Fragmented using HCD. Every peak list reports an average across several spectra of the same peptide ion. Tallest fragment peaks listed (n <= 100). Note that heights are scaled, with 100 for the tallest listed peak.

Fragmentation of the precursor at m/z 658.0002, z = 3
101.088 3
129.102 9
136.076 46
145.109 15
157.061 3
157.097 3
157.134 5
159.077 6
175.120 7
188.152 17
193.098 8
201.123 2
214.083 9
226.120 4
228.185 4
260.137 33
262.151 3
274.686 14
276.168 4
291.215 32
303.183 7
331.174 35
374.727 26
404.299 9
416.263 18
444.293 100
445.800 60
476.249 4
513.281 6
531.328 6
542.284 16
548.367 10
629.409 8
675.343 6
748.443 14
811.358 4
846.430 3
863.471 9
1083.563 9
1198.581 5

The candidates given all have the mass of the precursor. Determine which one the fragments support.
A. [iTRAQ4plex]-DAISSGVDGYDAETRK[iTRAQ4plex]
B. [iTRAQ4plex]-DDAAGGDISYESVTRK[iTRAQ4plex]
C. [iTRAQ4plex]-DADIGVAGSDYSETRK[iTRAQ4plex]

A; [iTRAQ4plex]-DAISSGVDGYDAETRK[iTRAQ4plex].

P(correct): 99%
Marked peaks: 129.102 -> internal-GV-CO | 136.076 -> Y immonium | 145.109 -> tag ion | 157.097 -> internal-GV | 201.123 -> internal-IS | 260.137 -> b1 | 274.686 -> y3 2+ | 291.215 -> y1 | 303.183 -> a2 | 331.174 -> b2 | 374.727 -> y5 2+ | 416.263 -> a3 | 513.281 -> b4-H2O | 542.284 -> y8 2+ | 548.367 -> y3 | 675.343 -> b6 | 748.443 -> y5 | 863.471 -> y6 | 1083.563 -> y8 | 1198.581 -> y9